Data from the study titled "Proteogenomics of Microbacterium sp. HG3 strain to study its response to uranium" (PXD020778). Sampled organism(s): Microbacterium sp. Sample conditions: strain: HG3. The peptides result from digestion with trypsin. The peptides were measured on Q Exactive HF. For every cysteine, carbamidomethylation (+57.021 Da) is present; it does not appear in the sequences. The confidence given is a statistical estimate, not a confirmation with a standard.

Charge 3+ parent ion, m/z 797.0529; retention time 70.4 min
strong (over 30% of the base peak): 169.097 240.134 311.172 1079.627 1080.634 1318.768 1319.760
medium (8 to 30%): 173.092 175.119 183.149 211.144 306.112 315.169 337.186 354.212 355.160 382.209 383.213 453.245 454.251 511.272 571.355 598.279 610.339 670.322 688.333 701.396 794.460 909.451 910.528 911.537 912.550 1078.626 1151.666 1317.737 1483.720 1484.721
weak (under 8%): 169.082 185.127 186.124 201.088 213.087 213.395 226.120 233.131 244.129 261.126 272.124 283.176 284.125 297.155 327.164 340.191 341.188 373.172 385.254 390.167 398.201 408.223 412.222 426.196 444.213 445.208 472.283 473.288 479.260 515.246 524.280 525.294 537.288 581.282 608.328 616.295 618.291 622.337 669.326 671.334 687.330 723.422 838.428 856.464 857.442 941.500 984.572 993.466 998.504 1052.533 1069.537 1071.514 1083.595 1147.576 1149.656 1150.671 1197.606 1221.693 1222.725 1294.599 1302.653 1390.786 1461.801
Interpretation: SAM(ox)LEVVCPSSEAAM(ox)ALVGAAHR (fairly confident, 90%)
Elemental formula: C98H165N29O34S3
Matched intensity: 14%
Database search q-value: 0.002
Source protein: Probable cell division protein WhiA (whiA, A0AAJ5VDP6)
Position in protein: 146-168
Order taken from the database: S1-M3, L4-C8, P9-A14, A21-H22
Peak annotations:
175.119 → y1
383.213 → y3
306.112 → b3
511.272 → y5
610.339 → y6
1484.721 → y15 13C
454.251 → y4
1483.720 → y15
794.460 → y8
723.422 → y7
941.500 → y9
Another precursor seems to contribute: AAETATAAPAAAAPAAPAPLEVSPLR, charge 3, m/z 795.77; its peaks: b3 272.124, b4 373.172, y3 385.254, y4 472.283, y5 571.355, b7 616.295, b8 687.330, y8 910.528, y10 1078.626, y11 1149.656